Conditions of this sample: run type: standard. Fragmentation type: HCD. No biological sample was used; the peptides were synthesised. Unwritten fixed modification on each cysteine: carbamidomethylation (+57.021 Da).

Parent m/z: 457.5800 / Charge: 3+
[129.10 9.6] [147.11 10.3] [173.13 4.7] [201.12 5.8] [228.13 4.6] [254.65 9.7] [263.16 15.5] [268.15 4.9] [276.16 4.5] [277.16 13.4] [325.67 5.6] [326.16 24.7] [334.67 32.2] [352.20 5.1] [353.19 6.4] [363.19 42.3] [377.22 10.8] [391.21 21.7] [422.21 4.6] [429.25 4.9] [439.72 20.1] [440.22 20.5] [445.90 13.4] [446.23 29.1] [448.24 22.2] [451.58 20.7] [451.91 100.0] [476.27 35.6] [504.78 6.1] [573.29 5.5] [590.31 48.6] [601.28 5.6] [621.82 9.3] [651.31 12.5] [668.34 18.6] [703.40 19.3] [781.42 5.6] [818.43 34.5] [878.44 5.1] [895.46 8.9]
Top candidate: KSHSLDLNISEK
Confidence: near certain
Mods: none; Formula: C58H99N17O21; Calculated monoisotopic mass: 1369.7201 Da; Precursor neutral mass: 1369.718 Da
What each peak is: 129.10 = y1-H2O; 147.11 = y1; 173.13 = int SL-CO; 201.12 = int SL; 228.13 = int LN; 268.15 = b5-H2O++; 276.16 = y2; 277.16 = b5++; 325.67 = b6-H2O++; 326.16 = b6-NH3++; 334.67 = b6++; 352.20 = y6++; 353.19 = b3; 363.19 = y3; 391.21 = b7++; 422.21 = b4-H2O; 439.72 = b8-NH3++; 440.22 = b4; 448.24 = b8++; 451.58 = p-H2O+++; 451.91 = p-NH3+++; 476.27 = y4; 504.78 = b9++; 573.29 = y5-NH3; 590.31 = y5; 621.82 = y11++; 651.31 = b6-NH3; 668.34 = b6; 703.40 = y6; 781.42 = b7; 818.43 = y7; 878.44 = b8-NH3; 895.46 = b8